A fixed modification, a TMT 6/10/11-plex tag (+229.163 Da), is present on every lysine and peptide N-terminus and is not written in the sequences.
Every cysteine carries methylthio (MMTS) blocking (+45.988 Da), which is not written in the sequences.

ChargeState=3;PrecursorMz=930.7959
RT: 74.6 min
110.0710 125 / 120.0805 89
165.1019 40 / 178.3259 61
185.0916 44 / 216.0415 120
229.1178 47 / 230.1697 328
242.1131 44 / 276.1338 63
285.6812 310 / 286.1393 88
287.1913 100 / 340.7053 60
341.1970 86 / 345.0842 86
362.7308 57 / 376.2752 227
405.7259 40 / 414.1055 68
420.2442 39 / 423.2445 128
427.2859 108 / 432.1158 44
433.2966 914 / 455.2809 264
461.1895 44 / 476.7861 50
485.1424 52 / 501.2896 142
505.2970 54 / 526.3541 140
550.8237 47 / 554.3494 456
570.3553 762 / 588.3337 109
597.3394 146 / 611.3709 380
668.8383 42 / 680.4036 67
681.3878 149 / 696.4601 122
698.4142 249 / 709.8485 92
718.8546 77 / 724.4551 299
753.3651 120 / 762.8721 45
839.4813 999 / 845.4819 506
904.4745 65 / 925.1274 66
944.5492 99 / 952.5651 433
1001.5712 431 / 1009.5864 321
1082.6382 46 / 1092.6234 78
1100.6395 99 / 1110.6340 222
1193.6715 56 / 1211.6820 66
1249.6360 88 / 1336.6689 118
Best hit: GPAVGIDLGTTY(+79.97)SCVGVFQHGK (confidence 55%); or GPAVGIDLGTT(+79.97)YSCVGVFQHGK (confidence 35%)
The site of the modification is ambiguous.
Protein: Heat shock cognate 71 kDa protein (Hspa8, P63017)
Measured neutral mass: 2789.366 Da
Explained peaks (best match): y1 376.28, y2 433.30, y3 570.36, y3^2 285.68, y4 698.41, y5 845.48, y5^2 423.24, y6 944.55, y7 1001.57, y7^2 501.29, y8 1100.64, y8^2 550.82, y9 1249.64, y10 1336.67, y10^2 668.84, b1 287.19, b3 455.28, b4 554.35, b5 611.37, b6 724.46, b7 839.48, b8 952.57, b9 1009.59, b10 1110.63, b11 1211.68, y4-H2O 680.40, y4-NH3 681.39, y4-NH3^2 341.20, b10-H2O 1092.62, b11-H2O 1193.67, a3 427.29, a4 526.35, a6 696.46, a10 1082.64, precursor-NH3^3 925.13, internal ID 229.12, internal FQ 276.13, internal GID 286.14, internal TY(+79.97) 345.08, internal TY(+79.97)S-H2O 414.11, internal TY(+79.97)S 432.12, immonium H 110.07, immonium F 120.08, immonium Y(ph) 216.04, intact tag 230.17

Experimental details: This sample is of Mus musculus origin. Tissue proteins extracted, trypsin digested, TMT 10-plex labeled and pooled; acetyl-lysine immunoaffinity enrichment, then TiO2 phosphopeptide enrichment of flow-through; 2D nanoLC-MS/MS on Dionex UltiMate 3000 with Orbitrap Fusion Lumos, MS2 quantification. Conditions of this sample: strain: C57BL/6J; material: quadriceps muscle; extract: TiO2 phosphopeptide enrichment (acetyl-lysine flow-through); sex: female; mixed groups: young, aged, aged + Corylin, pooled reference. The protease used was trypsin. Acquired on Orbitrap Fusion Lumos.